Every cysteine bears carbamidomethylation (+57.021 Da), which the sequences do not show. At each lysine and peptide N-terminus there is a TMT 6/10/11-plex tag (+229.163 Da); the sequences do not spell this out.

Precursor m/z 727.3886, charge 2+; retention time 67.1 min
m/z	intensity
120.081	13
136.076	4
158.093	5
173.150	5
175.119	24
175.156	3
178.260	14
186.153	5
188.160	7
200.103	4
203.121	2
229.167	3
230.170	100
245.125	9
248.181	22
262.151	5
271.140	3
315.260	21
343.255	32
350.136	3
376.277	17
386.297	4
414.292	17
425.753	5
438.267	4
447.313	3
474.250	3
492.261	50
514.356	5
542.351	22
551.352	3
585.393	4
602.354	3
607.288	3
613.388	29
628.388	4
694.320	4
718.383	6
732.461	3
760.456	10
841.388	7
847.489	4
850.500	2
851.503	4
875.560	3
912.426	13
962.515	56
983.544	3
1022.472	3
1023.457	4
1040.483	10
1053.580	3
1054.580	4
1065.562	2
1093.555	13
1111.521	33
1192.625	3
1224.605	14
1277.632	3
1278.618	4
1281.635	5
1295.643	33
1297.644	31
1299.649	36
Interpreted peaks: 230.170 [cleaved tag], 962.515 [b7], 492.261 [y4], 1111.521 [y10], 343.255 [b1], 613.388 [b4], 175.119 [y1], 542.351 [b3], 315.260 [a1], 414.292 [b2], 1093.555 [b8], 912.426 [y8], 120.081 [immonium F], 1040.483 [y9], 760.456 [b5], 245.125 [y2-NH3], 841.388 [y7], 718.383 [precursor-H2O²⁺], 158.093 [y1-NH3], 514.356 [a3], 262.151 [y2], 1023.457 [y9-NH3], 694.320 [y6], 585.393 [a4], 386.297 [a2], 847.489 [b6], 200.103 [internal AQ], 1192.625 [b9], 271.140 [internal AQA], 732.461 [a5], 607.288 [y5], 1022.472 [y9-H2O], 350.136 [internal FSD], 474.250 [y4-H2O], 1065.562 [a8]
Best candidate: LAQAFSDMVSR (99%)
PTMs: only the fixed ones; Molecular formula: C60[13C]4H105N16[15N]O19S; Matched intensity: 68%; Measured neutral mass: 1452.763 Da

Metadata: The sample originates from Cricetulus griseus. Recorded for this sample: tmt channels: CHO-K1-IgG cells, CHL-YN-IgG cells, lung tissue (triplicates); fraction: 24. The sample was digested using trypsin. Tandem mass spectra were obtained on Orbitrap Fusion Lumos by means of HCD fragmentation.